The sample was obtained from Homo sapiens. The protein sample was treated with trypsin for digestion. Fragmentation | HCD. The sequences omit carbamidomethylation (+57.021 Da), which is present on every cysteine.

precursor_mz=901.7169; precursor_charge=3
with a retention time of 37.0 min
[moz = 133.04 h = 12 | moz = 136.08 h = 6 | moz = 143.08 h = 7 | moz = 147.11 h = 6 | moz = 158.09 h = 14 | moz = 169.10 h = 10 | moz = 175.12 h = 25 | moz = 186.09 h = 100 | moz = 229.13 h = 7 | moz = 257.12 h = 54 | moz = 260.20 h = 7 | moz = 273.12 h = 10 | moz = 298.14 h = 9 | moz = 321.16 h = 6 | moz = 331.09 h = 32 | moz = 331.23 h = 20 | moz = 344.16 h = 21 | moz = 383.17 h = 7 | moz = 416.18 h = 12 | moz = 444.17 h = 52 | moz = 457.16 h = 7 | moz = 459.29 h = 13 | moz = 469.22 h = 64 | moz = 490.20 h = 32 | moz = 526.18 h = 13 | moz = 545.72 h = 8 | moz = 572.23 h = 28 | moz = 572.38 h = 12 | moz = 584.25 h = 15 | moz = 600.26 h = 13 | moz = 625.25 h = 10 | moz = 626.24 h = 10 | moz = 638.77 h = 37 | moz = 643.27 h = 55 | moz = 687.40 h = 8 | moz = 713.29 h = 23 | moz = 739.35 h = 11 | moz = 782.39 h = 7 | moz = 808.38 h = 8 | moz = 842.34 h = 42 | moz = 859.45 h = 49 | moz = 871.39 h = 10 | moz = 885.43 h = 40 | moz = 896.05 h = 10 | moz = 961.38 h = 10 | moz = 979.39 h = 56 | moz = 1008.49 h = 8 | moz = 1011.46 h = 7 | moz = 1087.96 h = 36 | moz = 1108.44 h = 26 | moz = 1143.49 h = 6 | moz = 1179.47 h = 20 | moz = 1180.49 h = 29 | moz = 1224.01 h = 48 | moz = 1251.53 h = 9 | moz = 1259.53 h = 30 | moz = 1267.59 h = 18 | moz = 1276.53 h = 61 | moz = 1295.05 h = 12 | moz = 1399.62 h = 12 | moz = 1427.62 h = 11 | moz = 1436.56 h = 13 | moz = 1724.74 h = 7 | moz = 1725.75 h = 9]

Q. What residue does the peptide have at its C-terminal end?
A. Arginine, R.

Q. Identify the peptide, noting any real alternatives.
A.
1) [+43.0058]-AAASGQPRPEMQCPAEHEEDMYR | 0.99

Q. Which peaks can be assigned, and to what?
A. immonium C(cam) (133.04); immonium Y (136.08); AA internal (143.08); a2 (158.09); PA internal (169.10); y1 (175.12); b2 (186.09); a3 (229.13); b3 (257.12); SGQ internal (273.12); PAE internal (298.14); y2-NH3 (321.16); b4 (344.16); b5-H2O (383.17); y3 (469.22); y7^2 (490.20); y8-H2O^2 (545.72); y4 (584.25); y10^2 (638.77); y5 (713.29); PRPEMQ internal (739.35); b8 (782.39); y6 (842.34); precursor-NH3^3 (896.05); y15^2 (961.38); y7 (979.39); b10 (1008.49); y17^2 (1087.96); y8 (1108.44); y9 (1179.47); y19^2 (1180.49); y20^2 (1224.01); y21^2 (1259.53); b12 (1267.59); y10 (1276.53); y22^2 (1295.05); a13 (1399.62); b13 (1427.62); y11 (1436.56); b16 (1724.74); b16 M+1 (1725.75)